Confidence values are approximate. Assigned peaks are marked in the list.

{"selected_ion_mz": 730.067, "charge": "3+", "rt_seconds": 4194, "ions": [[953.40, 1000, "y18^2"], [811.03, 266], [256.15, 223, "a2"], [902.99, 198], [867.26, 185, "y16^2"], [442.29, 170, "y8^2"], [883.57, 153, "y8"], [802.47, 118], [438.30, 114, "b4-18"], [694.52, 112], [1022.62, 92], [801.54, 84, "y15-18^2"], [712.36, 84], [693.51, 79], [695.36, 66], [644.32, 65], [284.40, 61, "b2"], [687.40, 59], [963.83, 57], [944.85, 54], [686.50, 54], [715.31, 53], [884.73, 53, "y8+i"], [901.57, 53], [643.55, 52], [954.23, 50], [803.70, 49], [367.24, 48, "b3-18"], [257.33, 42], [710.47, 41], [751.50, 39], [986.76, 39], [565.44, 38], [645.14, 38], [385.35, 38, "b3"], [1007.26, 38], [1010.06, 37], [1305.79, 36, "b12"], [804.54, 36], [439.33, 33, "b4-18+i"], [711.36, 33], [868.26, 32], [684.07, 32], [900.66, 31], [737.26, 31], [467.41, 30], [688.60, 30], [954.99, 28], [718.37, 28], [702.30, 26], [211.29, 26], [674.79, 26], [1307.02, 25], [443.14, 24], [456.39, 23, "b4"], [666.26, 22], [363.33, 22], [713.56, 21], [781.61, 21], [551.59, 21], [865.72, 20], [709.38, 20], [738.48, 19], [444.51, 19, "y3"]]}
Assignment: (cam)-LITAIGDVVNHDPAVGDRLR
Chance of being right: 0.65
Competing matches: another sequence or form (0.35)
Measured neutral mass: 2187.179 Da

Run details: The sample is from Mus musculus. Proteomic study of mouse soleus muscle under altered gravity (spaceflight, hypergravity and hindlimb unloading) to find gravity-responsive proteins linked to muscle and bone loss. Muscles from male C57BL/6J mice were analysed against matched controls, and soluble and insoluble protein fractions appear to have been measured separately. Experimental condition: strain: C57BL/6J; material: soleus muscle; treatment: spaceflight. The peptides result from digestion with trypsin. Instrument: LTQ Orbitrap Elite. Fragment tolerance: 0.5 m/z.